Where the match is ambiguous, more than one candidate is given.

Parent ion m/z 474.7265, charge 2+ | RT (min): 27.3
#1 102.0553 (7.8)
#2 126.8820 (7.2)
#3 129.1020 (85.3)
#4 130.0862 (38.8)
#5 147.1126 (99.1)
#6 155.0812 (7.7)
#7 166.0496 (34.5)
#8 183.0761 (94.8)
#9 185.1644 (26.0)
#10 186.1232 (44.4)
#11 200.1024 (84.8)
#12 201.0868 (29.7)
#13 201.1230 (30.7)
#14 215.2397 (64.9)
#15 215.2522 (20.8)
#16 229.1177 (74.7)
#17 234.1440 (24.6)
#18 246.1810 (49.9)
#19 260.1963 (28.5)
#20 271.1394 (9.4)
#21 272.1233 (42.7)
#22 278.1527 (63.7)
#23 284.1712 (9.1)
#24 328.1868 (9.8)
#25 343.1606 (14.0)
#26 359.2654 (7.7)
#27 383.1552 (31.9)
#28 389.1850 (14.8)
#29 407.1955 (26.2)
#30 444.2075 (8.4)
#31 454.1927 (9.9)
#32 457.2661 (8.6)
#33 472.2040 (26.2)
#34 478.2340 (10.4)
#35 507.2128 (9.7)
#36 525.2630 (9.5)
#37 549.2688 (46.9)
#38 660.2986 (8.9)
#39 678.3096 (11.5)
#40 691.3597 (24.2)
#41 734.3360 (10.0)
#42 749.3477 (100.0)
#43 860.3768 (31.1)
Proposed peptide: AQAEAAEMK
Certainty: 99%
Modified residues: none; Molecular formula: C38H65N11O15S; Monoisotopic mass: 947.4382 Da; Explained intensity: 62%; Backbone bonds with an ion: 7 of 8; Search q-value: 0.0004; Measured neutral mass: 947.438 Da; Residues the ladder does not order: A1-Q2
Labelled peaks: imm(E) (102.0553), y1-H2O (129.1020), y1-NH3 (130.0862), y1 (147.1126), b2-NH3 (183.0761), b2 (200.1024), internal AE (201.0868), b3 (271.1394), internal AEA (272.1233), y2 (278.1527), internal AEAA (343.1606), b4-NH3 (383.1552), y3-H2O (389.1850), y3 (407.1955), b5-NH3 (454.1927), y4 (478.2340), y5 (549.2688), y6-H2O (660.2986), y6 (678.3096), y7 (749.3477), y8-NH3 (860.3768)

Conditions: Sample organism: Nautilia sp. PV-1. Sample conditions: strain: PV-1; material: cells; genome: NZ_CP026530. Peptides were produced with trypsin as the protease. Which instrument? Q Exactive HF.